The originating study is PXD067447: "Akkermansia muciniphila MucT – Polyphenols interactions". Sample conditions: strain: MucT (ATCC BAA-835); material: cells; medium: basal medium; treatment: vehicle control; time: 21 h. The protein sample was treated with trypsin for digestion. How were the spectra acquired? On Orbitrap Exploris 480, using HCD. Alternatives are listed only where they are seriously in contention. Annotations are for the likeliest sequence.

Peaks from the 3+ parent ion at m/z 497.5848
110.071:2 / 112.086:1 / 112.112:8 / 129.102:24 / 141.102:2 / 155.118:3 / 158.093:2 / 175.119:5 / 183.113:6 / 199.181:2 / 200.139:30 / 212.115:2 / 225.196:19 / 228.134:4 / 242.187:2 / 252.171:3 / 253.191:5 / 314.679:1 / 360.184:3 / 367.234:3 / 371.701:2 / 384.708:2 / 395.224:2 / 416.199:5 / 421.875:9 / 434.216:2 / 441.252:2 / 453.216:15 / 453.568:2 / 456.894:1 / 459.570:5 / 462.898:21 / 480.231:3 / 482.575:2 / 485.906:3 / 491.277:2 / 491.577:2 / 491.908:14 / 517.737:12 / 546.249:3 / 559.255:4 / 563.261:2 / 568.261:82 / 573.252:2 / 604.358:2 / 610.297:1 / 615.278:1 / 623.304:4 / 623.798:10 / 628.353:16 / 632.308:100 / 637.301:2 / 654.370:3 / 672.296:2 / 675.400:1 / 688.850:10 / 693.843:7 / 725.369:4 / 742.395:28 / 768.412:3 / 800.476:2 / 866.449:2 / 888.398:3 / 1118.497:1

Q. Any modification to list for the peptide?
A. Negative.

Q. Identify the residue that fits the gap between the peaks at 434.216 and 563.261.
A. The gap is 129.045, which matches glutamate (E), residue mass 129.043.

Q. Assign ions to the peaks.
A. 175.119 y1+ +R | 434.216 y4+ +MAG | 563.261 y5+ +E | 360.184 y6++ +R | 453.216 y8++ +GE | 517.737 y9++ +E | 568.261 y10++ +T | 632.308 y11++ +K | 421.875 y11+++ | 688.850 y12++ +L | 459.570 y12+++ | 228.134 b2+ +NL | 158.093 y1-NH3+ | 888.398 y8-NH3+ | 1118.497 y10-NH3+ | 559.255 y10-H2O++ | 623.304 y11-H2O++ | 623.798 y11-NH3++ | 200.139 a2+ | 491.577 precursor-H2O+++ | 491.908 precursor-NH3+++ | 242.187 LK internal | 112.086 imm(R-NH3)

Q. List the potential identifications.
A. NLKTEGEREMAGR, almost certain, 99%